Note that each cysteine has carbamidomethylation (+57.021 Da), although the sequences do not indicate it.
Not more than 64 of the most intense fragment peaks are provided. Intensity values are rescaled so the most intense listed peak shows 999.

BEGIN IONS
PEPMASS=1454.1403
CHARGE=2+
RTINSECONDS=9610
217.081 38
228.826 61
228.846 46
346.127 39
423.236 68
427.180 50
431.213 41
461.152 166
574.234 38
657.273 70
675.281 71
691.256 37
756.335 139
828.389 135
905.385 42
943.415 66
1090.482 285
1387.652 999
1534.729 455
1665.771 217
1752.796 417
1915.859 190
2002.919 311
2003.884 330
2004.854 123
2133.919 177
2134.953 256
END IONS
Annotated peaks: 423.236 -> y3 +TFR, 828.389 -> y6 +EFE, 943.415 -> y7 +D, 1090.482 -> y8 +F, 1387.652 -> y11 +PTV, 1534.729 -> y12 +F, 1665.771 -> y13 +M, 1752.796 -> y14 +S, 1915.859 -> y15 +Y, 2133.919 -> y17 +MS, 431.213 -> b4, 675.281 -> b6 +ED, 905.385 -> b8 +VM, 657.273 -> b6-H2O, 756.335 -> b7-H2O, 217.081 -> int. SE, 346.127 -> int. SEE, 461.152 -> int. SEED
Candidates, best first:
- TLSEEDVMSYSMFPTVFDEFETFR 99%
Modified residues: none
Molecular formula: C131H187N27O44S2
Monoisotopic mass: 2906.2667 Da
Explained intensity: 74%
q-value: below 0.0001
Protein match: Pyruvate carboxylase 1 (pyc-1, O17732)
Protein positions: 997-1020
Protein's organism: Caenorhabditis elegans

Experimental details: organism=Caenorhabditis elegans. Conditions of this sample: material: whole animals, neuronal proteins labelled by TurboID; genotype: pan-neuronal pkc-1(A160E) gain of function; pan-neuronal TurboID; time: young adult; extract: streptavidin-enriched proteins, total peptides. Digestion protease: trypsin. Mass spectrometer Q Exactive HF, fragmentation HCD.